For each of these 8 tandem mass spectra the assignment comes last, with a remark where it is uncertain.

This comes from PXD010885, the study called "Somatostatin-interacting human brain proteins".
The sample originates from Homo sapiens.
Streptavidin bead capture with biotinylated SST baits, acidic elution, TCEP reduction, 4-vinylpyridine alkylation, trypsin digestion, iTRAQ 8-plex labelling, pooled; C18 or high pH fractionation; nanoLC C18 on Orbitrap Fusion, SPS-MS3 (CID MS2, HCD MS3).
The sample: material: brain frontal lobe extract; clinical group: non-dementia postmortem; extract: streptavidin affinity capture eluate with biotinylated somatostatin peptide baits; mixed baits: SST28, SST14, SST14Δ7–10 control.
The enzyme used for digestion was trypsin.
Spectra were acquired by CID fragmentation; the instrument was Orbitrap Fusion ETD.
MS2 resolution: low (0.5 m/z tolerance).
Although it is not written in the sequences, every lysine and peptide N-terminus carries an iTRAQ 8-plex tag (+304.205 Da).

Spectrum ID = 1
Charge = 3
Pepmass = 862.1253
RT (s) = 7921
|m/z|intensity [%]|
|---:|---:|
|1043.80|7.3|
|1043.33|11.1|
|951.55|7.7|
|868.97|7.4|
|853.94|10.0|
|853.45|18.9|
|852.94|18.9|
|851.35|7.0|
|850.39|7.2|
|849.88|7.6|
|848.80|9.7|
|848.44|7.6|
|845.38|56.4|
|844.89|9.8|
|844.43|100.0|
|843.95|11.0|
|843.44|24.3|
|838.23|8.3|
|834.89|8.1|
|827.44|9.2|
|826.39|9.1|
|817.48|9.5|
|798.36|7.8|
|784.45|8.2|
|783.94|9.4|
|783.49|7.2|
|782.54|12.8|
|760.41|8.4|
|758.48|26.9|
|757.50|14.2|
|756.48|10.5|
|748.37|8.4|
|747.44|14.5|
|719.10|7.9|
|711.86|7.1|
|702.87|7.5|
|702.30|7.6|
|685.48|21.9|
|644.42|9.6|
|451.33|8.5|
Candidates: {"WIQDEIEFGYIEAPHK as its M+1 isotope": "65%", "WIQ(deam)DEIEFGYIEAPHK": "10%"}
Assignments (first sequence): 451.33 y1, 685.48 y3, 702.87 b9-18^2, 711.86 b9^2, 756.48 y4, 784.45 b10-18^2, 868.97 y12^2

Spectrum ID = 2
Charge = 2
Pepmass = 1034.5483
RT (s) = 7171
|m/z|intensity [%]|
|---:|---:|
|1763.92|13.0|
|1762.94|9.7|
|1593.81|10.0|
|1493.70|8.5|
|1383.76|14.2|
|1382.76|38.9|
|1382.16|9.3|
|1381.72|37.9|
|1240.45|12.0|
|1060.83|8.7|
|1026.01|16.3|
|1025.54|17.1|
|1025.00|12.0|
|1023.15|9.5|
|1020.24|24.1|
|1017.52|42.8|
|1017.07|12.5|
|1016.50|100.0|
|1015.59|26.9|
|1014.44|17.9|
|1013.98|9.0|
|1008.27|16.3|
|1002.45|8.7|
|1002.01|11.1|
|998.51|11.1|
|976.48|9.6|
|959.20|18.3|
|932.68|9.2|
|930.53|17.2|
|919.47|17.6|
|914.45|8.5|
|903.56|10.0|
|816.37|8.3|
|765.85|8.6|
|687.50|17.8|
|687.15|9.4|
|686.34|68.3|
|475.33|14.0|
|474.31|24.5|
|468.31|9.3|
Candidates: none found

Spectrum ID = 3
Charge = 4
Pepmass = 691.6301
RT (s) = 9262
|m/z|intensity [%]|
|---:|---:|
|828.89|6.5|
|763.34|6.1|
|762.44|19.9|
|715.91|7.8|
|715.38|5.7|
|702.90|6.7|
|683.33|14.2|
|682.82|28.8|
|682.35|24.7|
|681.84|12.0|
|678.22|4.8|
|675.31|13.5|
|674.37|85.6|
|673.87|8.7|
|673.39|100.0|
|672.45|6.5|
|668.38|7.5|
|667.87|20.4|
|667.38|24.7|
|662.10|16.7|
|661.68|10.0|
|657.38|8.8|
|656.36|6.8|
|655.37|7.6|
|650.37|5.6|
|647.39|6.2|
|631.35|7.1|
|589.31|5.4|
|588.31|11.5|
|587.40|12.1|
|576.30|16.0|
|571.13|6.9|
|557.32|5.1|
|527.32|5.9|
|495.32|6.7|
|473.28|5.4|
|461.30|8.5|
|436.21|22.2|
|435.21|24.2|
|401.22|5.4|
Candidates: {"LNVTSTWNLASPLLSVSVDGTQR as its M+1 isotope": "90%"}
Calculated monoisotopic mass: 2761.4917 Da | Protein: Propionyl-CoA carboxylase alpha chain, mitochondrial (PCCA, P05165)
Assignments: 461.30 y4, 576.30 y5, 631.35 b3, 657.38 y6-18, 762.44 y7, 763.34 y7+i, 828.89 y16^2

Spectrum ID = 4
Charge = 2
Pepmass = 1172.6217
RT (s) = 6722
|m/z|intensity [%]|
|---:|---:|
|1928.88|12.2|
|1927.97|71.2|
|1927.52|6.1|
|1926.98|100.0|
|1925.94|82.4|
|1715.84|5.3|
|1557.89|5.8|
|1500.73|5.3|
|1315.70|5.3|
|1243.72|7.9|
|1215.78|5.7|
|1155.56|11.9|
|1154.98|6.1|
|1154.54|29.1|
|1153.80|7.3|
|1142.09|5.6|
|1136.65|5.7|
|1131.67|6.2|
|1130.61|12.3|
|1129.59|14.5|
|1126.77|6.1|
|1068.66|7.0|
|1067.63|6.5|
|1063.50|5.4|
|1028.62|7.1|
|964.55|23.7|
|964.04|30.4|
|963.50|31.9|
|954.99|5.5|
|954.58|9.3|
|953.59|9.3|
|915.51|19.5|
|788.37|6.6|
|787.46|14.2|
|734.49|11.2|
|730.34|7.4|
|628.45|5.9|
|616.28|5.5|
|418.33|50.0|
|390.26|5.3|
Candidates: {"IPLSQ(deam)EEITLQGHAFEAR": "50%", "IPLSQEEITLQGHAFEAR as its M+1 isotope": "25%", "IPLSQEEITLQ(deam)GHAFEAR": "5%"}
Protein: Methylcrotonoyl-CoA carboxylase subunit alpha, mitochondrial (MCCC1, Q96RQ3)
Assignments (first sequence): 390.26 a1, 418.33 b1, 628.45 b3, 730.34 y6, 787.46 y7, 788.37 y7+i, 915.51 y8, 954.99 y17-18^2, 964.04 y17^2, 1028.62 y9, 1129.59 y10, 1130.61 y10+i, 1215.78 b8, 1500.73 y13, 1557.89 b11, 1926.98 y17

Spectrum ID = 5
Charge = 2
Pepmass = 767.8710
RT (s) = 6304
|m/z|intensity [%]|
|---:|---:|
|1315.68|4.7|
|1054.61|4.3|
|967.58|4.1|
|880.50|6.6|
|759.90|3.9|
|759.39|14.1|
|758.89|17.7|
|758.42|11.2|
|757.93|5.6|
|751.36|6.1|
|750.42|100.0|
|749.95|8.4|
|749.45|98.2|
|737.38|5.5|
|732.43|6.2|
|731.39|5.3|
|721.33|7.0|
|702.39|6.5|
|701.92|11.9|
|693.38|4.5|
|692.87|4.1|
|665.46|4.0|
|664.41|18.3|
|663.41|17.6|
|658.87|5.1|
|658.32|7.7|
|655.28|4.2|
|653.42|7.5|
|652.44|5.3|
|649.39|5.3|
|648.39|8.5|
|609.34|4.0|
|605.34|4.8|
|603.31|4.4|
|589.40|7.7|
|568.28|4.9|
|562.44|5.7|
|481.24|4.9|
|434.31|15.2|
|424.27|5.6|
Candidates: {"GSLGGGFSSGGFSGG": "90%"}
Calculated monoisotopic mass: 1533.7366 Da | Precursor error: -6.0 ppm | Protein: Keratin, type I cytoskeletal 10 (KRT10, P13645) | Termini: one end was not made by the enzyme
Assignments: 424.27 y5, 481.24 y6, 562.44 b3, 568.28 y7, 648.39 a5, 655.28 y8, 658.32 b5-18, 758.89 precursor-18^2, 880.50 b7, 967.58 b8, 1054.61 b9, 1315.68 b12

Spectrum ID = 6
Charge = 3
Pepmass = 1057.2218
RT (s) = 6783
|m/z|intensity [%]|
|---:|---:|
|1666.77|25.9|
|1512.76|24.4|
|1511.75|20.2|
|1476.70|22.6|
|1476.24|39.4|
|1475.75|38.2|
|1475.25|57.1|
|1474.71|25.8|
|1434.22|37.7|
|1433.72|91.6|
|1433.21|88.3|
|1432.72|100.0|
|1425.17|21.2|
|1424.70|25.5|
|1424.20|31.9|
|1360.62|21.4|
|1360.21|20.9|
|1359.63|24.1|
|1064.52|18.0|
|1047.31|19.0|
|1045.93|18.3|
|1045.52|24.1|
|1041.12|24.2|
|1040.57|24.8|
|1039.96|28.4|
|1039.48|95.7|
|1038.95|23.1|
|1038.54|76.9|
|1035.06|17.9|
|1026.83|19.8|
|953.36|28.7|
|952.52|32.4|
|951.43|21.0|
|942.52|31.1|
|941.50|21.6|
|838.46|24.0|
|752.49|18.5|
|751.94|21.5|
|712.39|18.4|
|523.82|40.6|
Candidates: {"TSQNSELNNMQDLVEDYKK as its M+1 isotope": "80%"}
Assignments: 523.82 y3^2, 712.39 b10^2, 751.94 y7^2, 951.43 b6, 1064.52 b7, 1359.63 b18^2, 1666.77 b12

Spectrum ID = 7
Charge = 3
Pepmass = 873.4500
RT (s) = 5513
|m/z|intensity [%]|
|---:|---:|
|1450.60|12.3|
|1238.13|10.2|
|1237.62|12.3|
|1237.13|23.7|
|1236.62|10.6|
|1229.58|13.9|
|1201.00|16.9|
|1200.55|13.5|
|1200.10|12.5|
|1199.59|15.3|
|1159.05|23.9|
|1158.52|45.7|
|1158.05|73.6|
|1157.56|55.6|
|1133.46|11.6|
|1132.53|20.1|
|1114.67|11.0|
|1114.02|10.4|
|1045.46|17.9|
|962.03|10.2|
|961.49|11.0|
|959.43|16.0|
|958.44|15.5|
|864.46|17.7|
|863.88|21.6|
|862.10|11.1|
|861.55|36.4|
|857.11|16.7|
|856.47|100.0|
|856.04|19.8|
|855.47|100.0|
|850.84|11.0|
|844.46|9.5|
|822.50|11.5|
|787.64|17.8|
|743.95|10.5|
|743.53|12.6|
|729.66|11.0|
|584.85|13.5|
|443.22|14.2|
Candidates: {"SSKGSLGGGFSSGGFSGGSFSR": "90%"}
Calculated monoisotopic mass: 2617.3346 Da | Precursor error: -2.5 ppm | Protein: Keratin, type I cytoskeletal 10 (KRT10, P13645) | Termini: one end was not made by the enzyme
Assignments: 584.85 b6^2, 743.95 b10^2, 787.64 b11^2, 844.46 y8, 958.44 y10, 961.49 b15^2, 1045.46 y11, 1114.02 y21^2, 1132.53 y12, 1133.46 y12+i, 1450.60 y16

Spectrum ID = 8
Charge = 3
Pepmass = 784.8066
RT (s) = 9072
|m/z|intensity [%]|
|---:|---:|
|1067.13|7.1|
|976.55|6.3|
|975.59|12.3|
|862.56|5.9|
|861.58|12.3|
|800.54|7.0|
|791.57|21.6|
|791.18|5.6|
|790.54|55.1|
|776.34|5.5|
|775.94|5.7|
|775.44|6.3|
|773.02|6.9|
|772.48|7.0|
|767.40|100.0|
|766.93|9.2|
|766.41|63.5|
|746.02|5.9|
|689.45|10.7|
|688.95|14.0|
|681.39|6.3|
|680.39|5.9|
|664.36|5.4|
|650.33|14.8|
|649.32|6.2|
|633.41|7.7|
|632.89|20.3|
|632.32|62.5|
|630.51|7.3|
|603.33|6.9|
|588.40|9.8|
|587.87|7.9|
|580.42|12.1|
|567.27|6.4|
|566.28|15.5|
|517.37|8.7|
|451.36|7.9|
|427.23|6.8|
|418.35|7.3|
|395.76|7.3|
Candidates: {"LVLGLSFSAALNAPIEK as its M+1 isotope": "95%"}
Calculated monoisotopic mass: 2350.4085 Da | Protein: Methylcrotonoyl-CoA carboxylase beta chain, mitochondrial (MCCC2, Q9HCC0)
Assignments: 395.76 y4^2, 418.35 b1, 451.36 y1, 517.37 b2, 580.42 y2, 587.87 b9-18^2, 630.51 b3, 632.32 b10^2, 650.33 y10-18^2, 688.95 b11^2, 746.02 b12^2, 767.40 y12-18^2, 790.54 y4, 800.54 b5, 861.58 y5, 862.56 y5+i, 975.59 y6, 976.55 y6+i